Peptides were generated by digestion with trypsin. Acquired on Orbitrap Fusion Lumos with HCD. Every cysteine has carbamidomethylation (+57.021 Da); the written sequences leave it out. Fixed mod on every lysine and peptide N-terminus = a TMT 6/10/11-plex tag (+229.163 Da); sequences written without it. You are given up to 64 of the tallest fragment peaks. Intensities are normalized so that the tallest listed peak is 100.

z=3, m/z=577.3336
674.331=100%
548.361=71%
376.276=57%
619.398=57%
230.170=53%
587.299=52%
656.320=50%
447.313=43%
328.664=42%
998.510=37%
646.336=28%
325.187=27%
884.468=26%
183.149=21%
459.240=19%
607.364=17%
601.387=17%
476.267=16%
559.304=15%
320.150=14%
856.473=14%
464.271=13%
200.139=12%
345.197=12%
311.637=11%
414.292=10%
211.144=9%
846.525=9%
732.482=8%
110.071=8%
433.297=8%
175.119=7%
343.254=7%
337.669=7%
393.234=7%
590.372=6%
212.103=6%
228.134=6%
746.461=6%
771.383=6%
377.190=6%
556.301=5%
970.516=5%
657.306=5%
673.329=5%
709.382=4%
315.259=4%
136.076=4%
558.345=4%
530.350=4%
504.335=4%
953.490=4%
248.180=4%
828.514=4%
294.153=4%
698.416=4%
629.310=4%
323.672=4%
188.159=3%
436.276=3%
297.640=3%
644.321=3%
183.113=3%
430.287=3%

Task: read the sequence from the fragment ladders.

The neutral mass is 1728.979 Da for the 3+ precursor at m/z 577.3336.

The y ladder begins at 19.018 (water plus a proton) and is read from the C-terminus:
y1 376.276: +357.258 = K(+229.16)
y2 447.313: +71.037 = A
y3 548.361: +101.048 = T
y4 619.398: +71.037 = A
y5 732.482: +113.084 = L/I
y6 846.525: +114.043 = N
From the last y ion to the whole peptide (MH+): 883.46 = a gap, left open

b series, read from the N-terminus, beginning at a proton (1.007):
b1 345.197: +344.190 = D with the terminal +229.16
b2 459.240: +114.043 = N
b3 587.299: +128.059 = Q
b4 674.331: +87.032 = S
b5 771.383: +97.052 = P
b6 884.468: +113.085 = L/I
b7 998.510: +114.042 = N

The peptide matched here is DNQSPINIATAK; its mass is calculated as 1728.978 Da. The ladders do not distinguish L from I.

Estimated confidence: 99%
Annotation: 183.149: internal-PI-CO, 200.139: internal-IN-CO, 211.144: internal-PI, 228.134: internal-IN, 230.170: intact tag, 325.187: internal-PIN, 345.197: b1, 376.276: y1, 430.287: y2-NH3, 447.313: y2, 459.240: b2, 530.350: y3-H2O, 548.361: y3, 559.304: a3, 587.299: b3, 601.387: y4-H2O, 619.398: y4, 646.336: a4, 656.320: b4-H2O, 657.306: b4-NH3, 674.331: b4, 732.482: y5, 771.383: b5, 828.514: y6-H2O, 846.525: y6, 856.473: a6, 884.468: b6, 970.516: a7, 998.510: b7